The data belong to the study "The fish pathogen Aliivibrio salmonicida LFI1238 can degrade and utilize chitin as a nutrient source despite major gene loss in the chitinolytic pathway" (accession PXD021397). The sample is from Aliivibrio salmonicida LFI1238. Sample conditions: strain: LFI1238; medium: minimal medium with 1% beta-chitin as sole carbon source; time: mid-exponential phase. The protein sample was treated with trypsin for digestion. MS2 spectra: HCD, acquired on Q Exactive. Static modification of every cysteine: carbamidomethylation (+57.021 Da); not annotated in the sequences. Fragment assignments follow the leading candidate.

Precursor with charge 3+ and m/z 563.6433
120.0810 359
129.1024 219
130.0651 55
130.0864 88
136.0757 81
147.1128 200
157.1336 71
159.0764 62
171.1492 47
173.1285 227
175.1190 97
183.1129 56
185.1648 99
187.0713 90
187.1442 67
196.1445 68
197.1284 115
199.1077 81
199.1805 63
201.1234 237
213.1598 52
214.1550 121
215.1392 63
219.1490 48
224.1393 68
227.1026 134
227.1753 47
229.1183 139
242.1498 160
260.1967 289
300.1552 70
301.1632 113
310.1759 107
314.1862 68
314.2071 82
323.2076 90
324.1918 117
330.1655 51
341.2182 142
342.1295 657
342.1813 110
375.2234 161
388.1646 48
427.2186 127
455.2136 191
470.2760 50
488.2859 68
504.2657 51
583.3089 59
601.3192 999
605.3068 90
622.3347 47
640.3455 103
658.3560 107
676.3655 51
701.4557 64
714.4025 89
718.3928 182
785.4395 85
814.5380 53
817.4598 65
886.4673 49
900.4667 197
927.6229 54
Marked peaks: y1 147.1128; y2 260.1967; y3 375.2234; y4 504.2657; y5 601.3192; y5(2+) 301.1632; y6 714.4025; y7 785.4395; y8 900.4667; b2 242.1498; b3 341.2182; b4 488.2859; b6 676.3655; y1-H2O 129.1024; y1-NH3 130.0864; y5-H2O 583.3089; b2-H2O 224.1393; b3-H2O 323.2076; b3-NH3 324.1918; b4-H2O 470.2760; b6-H2O 658.3560; b8-H2O 886.4673; a2 214.1550; int(DA-CO) 159.0764; int(IV-CO) 185.1648; int(DA) 187.0713; int(TI-CO) 187.1442; int(TI-H2O) 197.1284; int(PE-CO) 199.1077; int(ID-CO) 201.1234; int(IV) 213.1598; int(TI) 215.1392; int(PE) 227.1026; int(ID) 229.1183; int(IDA) 300.1552; int(TID) 330.1655; int(PED) 342.1295; int(LPED) 455.2136; imm F 120.0810
Ranked matches:
#1 QIVFSTIDALPEDLK (prob. 99%)
Calculated monoisotopic mass: 1687.9033 Da
Precursor error: +2.8 ppm
Share of listed intensity explained: 75%
Bonds covered: 12 of 14
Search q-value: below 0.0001
Source protein: RNA polymerase sigma factor (rpoE, B6EKN5)
Protein's organism: Aliivibrio salmonicida
Precursor neutral mass: 1687.908 Da